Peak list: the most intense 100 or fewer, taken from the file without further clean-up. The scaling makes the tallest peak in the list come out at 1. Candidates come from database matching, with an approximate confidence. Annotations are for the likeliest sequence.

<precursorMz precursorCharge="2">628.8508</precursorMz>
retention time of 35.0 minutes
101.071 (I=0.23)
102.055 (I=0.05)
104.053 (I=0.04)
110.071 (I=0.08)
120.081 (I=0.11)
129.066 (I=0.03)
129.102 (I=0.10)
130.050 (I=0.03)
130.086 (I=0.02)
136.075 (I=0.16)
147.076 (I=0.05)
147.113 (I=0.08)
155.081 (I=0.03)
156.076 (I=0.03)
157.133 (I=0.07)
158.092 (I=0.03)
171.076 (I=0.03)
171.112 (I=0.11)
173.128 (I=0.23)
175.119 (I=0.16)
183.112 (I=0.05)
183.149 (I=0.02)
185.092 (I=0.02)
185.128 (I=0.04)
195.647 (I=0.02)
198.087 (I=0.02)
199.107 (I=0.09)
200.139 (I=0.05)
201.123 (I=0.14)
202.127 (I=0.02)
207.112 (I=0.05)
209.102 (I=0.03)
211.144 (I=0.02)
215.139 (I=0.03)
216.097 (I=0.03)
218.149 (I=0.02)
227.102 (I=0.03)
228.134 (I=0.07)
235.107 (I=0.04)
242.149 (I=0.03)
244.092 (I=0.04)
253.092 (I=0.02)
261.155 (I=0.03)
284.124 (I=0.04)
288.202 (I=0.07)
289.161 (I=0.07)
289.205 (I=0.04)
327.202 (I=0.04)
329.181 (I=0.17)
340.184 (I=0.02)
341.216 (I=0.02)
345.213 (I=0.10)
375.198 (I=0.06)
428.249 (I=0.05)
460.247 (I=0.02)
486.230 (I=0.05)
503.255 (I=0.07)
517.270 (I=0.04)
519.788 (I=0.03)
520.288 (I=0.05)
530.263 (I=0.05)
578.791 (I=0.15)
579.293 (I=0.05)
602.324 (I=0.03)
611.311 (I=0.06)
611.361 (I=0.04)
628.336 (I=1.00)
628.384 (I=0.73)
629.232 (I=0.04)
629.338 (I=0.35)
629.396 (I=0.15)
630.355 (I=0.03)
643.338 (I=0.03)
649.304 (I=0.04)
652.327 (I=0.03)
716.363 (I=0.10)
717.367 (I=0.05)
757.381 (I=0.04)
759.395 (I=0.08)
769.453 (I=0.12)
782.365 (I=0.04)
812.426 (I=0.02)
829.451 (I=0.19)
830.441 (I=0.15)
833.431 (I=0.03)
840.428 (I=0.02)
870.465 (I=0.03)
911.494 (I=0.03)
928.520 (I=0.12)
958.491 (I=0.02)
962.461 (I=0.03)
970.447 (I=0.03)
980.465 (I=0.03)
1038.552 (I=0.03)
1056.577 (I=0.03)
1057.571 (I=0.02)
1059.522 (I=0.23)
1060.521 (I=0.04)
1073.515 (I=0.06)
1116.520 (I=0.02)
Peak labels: 147.11 is y_1; 261.16 is y_2; 375.20 is y_3; 503.26 is y_4; 602.32 is y_5; 716.36 is y_6; 829.45 is y_7; 928.52 is y_8; 1056.58 is y_9; 201.12 is b_2; 329.18 is b_3; 428.25 is b_4; 129.10 is y_1-H2O; 130.09 is y_1-NH3; 486.23 is y_4-NH3; 812.43 is y_7-NH3; 911.49 is y_8-NH3; 183.11 is b_2-H2O; 173.13 is a_2; 327.20 is internal-VLN; 341.22 is internal-LQV; 101.07 is immonium Q; 202.13 is b_2+i; 717.37 is y_6+i
Proposed peptide: SLQVLNVQNNK
Match confidence: 99%
Chemical formula: C53H93N17O18
Precursor error: -1.1 ppm
Explained intensity: 25%
Backbone bonds with an ion: 9 of 10
From protein: E3 ubiquitin-protein ligase LRSAM1-like (LOC116308137, A0A6P8J3Z9)
Location: 103-113
Observed mass: 1255.687 Da

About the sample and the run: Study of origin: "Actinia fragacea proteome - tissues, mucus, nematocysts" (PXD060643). The sample was obtained from Actinia fragacea. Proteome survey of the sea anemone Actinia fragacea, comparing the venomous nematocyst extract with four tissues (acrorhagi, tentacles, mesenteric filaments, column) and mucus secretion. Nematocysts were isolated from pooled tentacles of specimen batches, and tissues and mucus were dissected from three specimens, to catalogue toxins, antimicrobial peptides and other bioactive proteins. Recorded for this sample: material: nematocysts; extract: SDT buffer protein extract, trypsin digest. Enzyme: trypsin. Instrument of acquisition: Q Exactive HF.